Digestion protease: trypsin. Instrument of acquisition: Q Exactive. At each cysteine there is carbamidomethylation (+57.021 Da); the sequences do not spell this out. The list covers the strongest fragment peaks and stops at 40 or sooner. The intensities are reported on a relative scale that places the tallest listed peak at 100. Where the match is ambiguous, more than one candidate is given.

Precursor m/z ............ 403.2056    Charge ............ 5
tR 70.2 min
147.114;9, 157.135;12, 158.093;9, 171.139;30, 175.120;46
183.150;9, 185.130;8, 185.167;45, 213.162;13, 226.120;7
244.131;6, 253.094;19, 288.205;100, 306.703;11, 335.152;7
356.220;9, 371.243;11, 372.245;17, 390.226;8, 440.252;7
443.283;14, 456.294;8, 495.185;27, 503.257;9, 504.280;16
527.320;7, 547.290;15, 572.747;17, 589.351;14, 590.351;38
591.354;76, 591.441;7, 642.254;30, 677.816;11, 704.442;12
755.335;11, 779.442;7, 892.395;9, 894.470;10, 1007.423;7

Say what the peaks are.
158.093 y1-NH3
175.120 y1
335.152 y2
495.185 y3
572.747 y8²⁺
642.254 y4
677.816 y10²⁺
755.335 y5
892.395 y6
1007.423 y7

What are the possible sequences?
{"VTDKLTPIHDHIFCCR": "99%"}

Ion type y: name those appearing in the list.
y1, y2, y3, y4, y5, y6, y7, y8 and y10.

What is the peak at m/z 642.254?
m/z 642.254 is y4: the last 4 residues (FCCR), charge 1+.

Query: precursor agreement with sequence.
+7.4 ppm, based on a calculated m/z of 403.2026.

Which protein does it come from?
Proteasome subunit beta type-6 (Psmb6, Q60692), residues 63 to 78.